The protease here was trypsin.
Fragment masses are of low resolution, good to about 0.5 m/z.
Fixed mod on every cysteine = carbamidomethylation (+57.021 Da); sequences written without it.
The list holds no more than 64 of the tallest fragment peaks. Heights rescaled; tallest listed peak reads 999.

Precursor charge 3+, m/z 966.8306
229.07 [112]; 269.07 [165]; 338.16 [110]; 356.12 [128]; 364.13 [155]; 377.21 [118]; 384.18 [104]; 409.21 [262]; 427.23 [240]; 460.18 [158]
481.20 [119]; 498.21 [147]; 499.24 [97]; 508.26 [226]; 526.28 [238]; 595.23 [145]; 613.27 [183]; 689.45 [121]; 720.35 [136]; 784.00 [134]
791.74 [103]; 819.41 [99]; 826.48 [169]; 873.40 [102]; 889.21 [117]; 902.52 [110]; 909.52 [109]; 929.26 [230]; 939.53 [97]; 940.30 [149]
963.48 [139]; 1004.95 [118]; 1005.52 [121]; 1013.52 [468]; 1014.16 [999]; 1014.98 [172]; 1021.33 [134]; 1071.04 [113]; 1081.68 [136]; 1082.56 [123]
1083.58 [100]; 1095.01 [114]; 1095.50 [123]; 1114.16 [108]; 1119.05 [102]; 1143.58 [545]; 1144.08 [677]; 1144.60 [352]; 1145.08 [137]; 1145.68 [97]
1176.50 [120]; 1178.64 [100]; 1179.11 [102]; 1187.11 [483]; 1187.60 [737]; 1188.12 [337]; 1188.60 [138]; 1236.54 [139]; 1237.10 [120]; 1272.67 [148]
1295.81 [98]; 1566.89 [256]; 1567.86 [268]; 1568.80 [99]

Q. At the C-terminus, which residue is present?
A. That is lysine (K).

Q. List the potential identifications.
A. GGPGSAVSPYPTFNPSSDVAALHKAIMVK
Confidence in the match: confident
Competing matches: none close

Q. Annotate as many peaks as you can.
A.
1187.60	y22++
1144.08	y21++
1013.52	y19++
1567.86	y15 M+1
409.21	b6-H2O
1566.89	y15
427.23	b6
526.28	b7
508.26	b7-H2O
613.27	b8
826.48	y7
269.07	b4
1272.67	y24++
595.23	b8-H2O
1236.54	y23++
1081.68	y10
784.00	y15++
356.12	b5
1095.50	y20++
689.45	y6
377.21	y3
338.16	b5-H2O
909.52	b19++
873.40	b10
1295.81	y12
939.53	y8

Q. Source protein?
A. Annexin A1 (ANXA1, P04083), residues 30 to 58.

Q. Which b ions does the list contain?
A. b4, b5, b6, b7, b8, b10 and b19.

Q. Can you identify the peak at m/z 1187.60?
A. At m/z 1187.60 the ion is y22++, which denotes the last 22 residues (SPYPTFNPSSDVAALHKAIMVK), charge 2+.

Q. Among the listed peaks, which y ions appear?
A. y3, y6, y7, y8, y10, y12, y15, y19, y20, y21, y22, y23 and y24.